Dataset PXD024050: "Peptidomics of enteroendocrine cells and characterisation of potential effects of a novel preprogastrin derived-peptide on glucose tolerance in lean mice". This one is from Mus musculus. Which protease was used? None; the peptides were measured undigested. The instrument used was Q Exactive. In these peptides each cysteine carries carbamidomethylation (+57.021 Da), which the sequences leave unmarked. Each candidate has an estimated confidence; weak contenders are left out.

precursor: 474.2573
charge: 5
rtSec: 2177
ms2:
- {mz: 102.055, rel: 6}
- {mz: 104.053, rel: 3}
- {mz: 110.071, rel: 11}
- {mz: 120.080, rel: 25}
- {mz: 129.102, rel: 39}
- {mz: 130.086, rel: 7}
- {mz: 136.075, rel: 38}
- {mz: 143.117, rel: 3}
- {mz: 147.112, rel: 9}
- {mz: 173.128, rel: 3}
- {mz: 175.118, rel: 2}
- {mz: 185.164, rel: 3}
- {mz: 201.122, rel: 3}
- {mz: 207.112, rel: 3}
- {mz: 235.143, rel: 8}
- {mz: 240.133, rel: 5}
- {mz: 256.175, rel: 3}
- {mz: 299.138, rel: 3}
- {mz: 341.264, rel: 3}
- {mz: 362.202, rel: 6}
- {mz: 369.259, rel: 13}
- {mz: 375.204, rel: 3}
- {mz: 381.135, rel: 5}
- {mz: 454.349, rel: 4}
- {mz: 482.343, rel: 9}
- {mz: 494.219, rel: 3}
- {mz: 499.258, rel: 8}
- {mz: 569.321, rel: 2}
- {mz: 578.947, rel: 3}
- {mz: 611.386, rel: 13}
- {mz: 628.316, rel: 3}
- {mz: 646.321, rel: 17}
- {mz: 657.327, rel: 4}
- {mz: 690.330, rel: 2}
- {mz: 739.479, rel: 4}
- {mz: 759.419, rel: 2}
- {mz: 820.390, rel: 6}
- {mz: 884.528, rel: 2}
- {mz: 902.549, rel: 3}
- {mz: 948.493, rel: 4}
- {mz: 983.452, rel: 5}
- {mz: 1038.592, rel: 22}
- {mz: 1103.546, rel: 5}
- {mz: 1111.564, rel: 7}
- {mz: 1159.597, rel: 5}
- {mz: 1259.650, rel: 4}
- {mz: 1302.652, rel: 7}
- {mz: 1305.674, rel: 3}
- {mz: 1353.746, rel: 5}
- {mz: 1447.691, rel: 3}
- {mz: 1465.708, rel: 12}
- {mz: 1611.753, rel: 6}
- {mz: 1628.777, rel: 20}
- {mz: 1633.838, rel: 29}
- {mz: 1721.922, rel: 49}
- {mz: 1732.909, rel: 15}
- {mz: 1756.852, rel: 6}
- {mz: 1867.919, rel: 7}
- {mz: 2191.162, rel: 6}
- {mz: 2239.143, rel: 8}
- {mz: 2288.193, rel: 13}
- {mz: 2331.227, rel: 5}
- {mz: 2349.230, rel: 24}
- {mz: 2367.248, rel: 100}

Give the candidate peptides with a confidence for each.
RVIIEKYYTRLGNDFHTNK
ID confidence: 99%
Lower-ranked matches: none

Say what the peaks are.
2367.248 p | 1721.922 b14 | 129.102 y1-H2O | 136.075 immonium Y | 120.080 b2-NH3++ | 1628.777 y13 | 646.321 y5 | 611.386 b5 | 369.259 b3 | 1465.708 y12 | 110.071 immonium H | 482.343 b4 | 147.112 y1 | 499.258 y4 | 1867.919 y15-H2O | 1302.652 y11 | 130.086 y1-NH3 | 1611.753 y13-NH3 | 1756.852 y14 | 362.202 y3 | 102.055 immonium E | 739.479 b6 | 454.349 a4 | 1447.691 y12-H2O | 628.316 y5-H2O | 256.175 b2 | 341.264 a3 | 902.549 b7 | 884.528 b7-H2O